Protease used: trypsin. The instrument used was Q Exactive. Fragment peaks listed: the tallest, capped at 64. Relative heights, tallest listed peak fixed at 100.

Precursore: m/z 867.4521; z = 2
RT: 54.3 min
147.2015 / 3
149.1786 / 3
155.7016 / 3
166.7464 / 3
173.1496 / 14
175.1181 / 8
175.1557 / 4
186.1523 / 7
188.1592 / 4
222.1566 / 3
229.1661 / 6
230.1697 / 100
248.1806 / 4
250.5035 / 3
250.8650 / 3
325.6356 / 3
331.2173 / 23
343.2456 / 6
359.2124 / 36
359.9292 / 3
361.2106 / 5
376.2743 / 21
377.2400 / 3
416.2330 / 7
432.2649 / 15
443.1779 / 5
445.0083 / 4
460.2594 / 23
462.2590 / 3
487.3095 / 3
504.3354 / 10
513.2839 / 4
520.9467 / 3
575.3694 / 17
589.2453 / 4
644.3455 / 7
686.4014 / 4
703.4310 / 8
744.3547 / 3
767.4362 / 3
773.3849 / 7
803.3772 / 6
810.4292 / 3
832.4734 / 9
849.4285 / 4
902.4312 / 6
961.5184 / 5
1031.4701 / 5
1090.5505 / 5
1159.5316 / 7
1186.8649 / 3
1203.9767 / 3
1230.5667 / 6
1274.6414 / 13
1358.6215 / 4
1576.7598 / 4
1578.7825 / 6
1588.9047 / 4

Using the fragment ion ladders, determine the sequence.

The neutral mass is 1732.890 Da for the 2+ precursor at m/z 867.4521.

y fragments, read from the C-terminus, starting with one water and one proton (19.018):
y1 376.2743: +357.2565 = K(+229.16)
y2 504.3354: +128.0611 = Q
y3 575.3694: +71.0340 = A
y4 703.4310: +128.0616 = Q
y5 832.4734: +129.0424 = E
y6 961.5184: +129.0450 = E
y7 1090.5505: +129.0321 = E
y9 1274.6414: +184.0909 = possibly P + S
Final y -> MH+: 459.26 = possibly E + T, or M + V, after taking off the terminal +229.16

In the b series, reading runs from the N-terminus and begins at a proton (1.007):
b1 359.2124: +358.2051 = E with the terminal +229.16
b2 460.2594: +101.0470 = T
b4 644.3455: +184.0861 = possibly P + S
b5 773.3849: +129.0394 = E
b6 902.4312: +129.0463 = E
b7 1031.4701: +129.0389 = E
b8 1159.5316: +128.0615 = Q
b9 1230.5667: +71.0351 = A
b10 1358.6215: +128.0548 = Q
Step from the final b ion to the whole peptide (MH+ - H2O): 357.26 = K(+229.16)

From these steps alone: (tmt)-ET{184.0861}EEEQAQK(tmt).

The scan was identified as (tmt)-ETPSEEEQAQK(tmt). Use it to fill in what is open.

184.0861 Da is PS, whose residues add up to 184.085.
Its calculated mass is 1732.889 Da, and the precursor gives 1732.890.

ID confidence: confident, 99%
Explained peaks:
whole tag	230.17
a1	331.22
b1	359.21
y1	376.27
a2	432.26
int PSEE	443.18
b2	460.26
y2-NH3	487.31
y2	504.34
y3	575.37
b4	644.35
y4-NH3	686.40
y4	703.43
b5	773.38
y5	832.47
b6	902.43
y6	961.52
b7	1031.47
y7	1090.55
b8	1159.53
b9	1230.57
y9	1274.64
b10	1358.62